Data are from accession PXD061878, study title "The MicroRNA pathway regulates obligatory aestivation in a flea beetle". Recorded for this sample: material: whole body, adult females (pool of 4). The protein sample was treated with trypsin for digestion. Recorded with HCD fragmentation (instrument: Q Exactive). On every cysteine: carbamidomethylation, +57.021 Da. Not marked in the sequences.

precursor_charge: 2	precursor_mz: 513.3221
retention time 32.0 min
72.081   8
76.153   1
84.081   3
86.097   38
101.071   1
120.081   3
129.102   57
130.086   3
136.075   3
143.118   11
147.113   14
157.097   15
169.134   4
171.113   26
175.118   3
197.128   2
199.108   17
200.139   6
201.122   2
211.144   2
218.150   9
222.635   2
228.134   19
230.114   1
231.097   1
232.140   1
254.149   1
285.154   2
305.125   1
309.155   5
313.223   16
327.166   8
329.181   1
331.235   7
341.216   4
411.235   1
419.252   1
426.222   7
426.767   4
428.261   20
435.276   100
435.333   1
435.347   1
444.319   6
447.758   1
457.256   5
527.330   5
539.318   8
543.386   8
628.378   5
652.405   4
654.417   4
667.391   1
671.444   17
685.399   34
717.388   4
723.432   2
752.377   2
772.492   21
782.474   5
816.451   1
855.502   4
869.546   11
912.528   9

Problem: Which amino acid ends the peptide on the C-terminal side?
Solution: K, that is, lysine.

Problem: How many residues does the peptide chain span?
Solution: Length: 10 residues.

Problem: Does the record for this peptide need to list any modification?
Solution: None.

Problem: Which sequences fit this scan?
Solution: GVPTQVILAK
Chance of being right: 99%

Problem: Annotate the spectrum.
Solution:
72.081	imm. V
84.081	imm. K-NH3
86.097	imm. L/I
101.071	imm. Q
129.102	a2
130.086	y1-NH3
147.113	y1
157.097	b2
169.134	int VP-CO
171.113	int PT-CO
197.128	int VP
199.108	int PT
200.139	y2-H2O
201.122	y2-NH3
218.150	y2
228.134	int QV
230.114	int TQ
254.149	b3
309.155	int PTQ-H2O
313.223	y3-H2O
327.166	int PTQ
329.181	int TQV
331.235	y3
341.216	int QVI
426.767	y8-NH3++
435.276	y8++
444.319	y4
539.318	int PTQVI
543.386	y5
652.405	int PTQVIL
654.417	y6-NH3
671.444	y6
772.492	y7
869.546	y8

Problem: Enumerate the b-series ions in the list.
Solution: b2 and b3.